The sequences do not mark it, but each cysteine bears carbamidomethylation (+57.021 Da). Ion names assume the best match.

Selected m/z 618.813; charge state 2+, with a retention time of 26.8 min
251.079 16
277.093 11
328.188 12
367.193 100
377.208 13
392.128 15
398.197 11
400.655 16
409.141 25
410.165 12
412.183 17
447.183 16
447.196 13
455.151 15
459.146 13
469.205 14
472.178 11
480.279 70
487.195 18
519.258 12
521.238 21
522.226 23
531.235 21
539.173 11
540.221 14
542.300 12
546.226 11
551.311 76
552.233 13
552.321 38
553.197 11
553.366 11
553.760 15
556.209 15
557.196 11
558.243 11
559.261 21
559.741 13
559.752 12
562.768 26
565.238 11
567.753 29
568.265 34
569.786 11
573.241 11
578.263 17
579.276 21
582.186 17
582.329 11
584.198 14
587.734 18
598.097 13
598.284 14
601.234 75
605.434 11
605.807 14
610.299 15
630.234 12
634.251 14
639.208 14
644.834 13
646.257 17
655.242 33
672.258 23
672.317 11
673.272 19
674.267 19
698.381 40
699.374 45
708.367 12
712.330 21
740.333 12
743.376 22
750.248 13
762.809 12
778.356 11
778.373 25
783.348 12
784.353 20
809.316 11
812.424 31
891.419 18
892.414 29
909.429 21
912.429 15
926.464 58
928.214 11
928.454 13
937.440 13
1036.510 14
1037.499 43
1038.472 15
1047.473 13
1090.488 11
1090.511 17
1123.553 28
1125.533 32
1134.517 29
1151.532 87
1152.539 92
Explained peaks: 367.193 is y3 | 480.279 is y4 | 551.311 is y5 | 698.381 is y6 | 812.424 is y7 | 926.464 is y8 | 1123.553 is y10 | 1090.511 is b10 | 398.197 is y7-NH3²⁺ | 909.429 is y8-NH3 | 1037.499 is y9-NH3 | 519.258 is y9-NH3²⁺ | 553.760 is y10-NH3²⁺ | 521.238 is b5-H2O | 522.226 is b5-NH3 | 740.333 is b7-NH3 | 610.299 is precursor-NH3²⁺ | 447.196 is int(NNFA)
Candidate: LS[-18.0106]QNNFALGYK
Confidence: 90%
Could also be: none found
Mods: dehydration on S2
Elemental formula: C57H85N15O16
Cleavages seen: 8 of 10
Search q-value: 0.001
Neutral mass: 1235.611 Da
Order not fixed by the main ion series: S2-Q3, G9-Y10

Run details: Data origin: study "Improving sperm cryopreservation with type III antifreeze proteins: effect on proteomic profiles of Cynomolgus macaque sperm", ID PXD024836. The sample: organism: Macaca fascicularis; material: sperm. Protease: trypsin. Instrument for these spectra: timsTOF Pro.